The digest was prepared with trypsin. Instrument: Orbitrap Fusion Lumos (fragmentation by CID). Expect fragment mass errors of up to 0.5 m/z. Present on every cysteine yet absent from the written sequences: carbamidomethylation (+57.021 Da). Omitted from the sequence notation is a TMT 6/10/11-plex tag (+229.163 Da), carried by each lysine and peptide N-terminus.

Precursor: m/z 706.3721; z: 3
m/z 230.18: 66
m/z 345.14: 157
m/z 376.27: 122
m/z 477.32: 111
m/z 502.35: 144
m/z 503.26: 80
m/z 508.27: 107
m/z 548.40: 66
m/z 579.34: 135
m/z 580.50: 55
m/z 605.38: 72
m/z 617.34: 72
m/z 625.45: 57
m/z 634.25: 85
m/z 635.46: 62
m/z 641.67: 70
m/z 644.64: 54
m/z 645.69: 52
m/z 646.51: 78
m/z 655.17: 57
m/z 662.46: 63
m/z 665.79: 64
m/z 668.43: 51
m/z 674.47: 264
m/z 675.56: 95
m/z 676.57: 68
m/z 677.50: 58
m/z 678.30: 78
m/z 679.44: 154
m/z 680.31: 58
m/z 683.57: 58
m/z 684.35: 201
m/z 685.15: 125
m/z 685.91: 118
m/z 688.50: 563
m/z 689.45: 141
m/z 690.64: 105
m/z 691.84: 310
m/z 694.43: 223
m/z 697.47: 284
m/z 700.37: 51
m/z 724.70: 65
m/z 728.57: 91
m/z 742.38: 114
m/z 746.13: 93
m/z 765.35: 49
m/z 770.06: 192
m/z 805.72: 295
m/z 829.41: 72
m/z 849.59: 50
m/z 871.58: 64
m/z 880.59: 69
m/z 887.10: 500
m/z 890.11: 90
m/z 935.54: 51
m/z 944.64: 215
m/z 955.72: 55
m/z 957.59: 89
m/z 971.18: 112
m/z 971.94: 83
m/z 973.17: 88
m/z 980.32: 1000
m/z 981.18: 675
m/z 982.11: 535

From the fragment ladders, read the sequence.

At charge 3+, a precursor m/z of 706.3721 gives a neutral mass of 2116.094 Da.

Beginning at water plus a proton (19.018), read the y ions from the C-terminus:
y1 376.27: +357.25 = K(+229.16)
y2 477.32: +101.05 = T
y3 548.40: +71.08 = A
y4 605.38: +56.98 = G
From the final y ion to the whole peptide (MH+): 1511.72 = a gap, left open

b ions in order from the N-terminus, measured from a proton (1.007):
b1 345.14: +344.13 = D with the terminal +229.16
b2 508.27: +163.13 = Y
b3 579.34: +71.07 = A
b4 742.38: +163.04 = Y
b5 829.41: +87.03 = S
b6 957.59: +128.18 = Q

b 957.59 plus y 605.38 differs from the neutral mass plus two protons by 555.14 = a gap, left open

That gives DYAYSQ[555.14]GATK; these steps do not settle the rest.

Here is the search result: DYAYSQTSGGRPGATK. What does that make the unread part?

TSGGRP accounts for the 555.14 gap (calc. 555.277).
Total: 2116.095 Da calculated, 2116.094 Da from the precursor.

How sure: almost certain
Peaks accounted for: 345.14 b1, 376.27 y1, 477.32 y2, 508.27 b2, 548.40 y3, 579.34 b3, 580.50 b3 isotope, 605.38 y4, 679.44 y12-H2O++, 684.35 y5-H2O, 688.50 y12++, 742.38 b4, 770.06 y13++, 805.72 y14++, 829.41 b5, 871.58 b15++, 887.10 y15++, 957.59 b6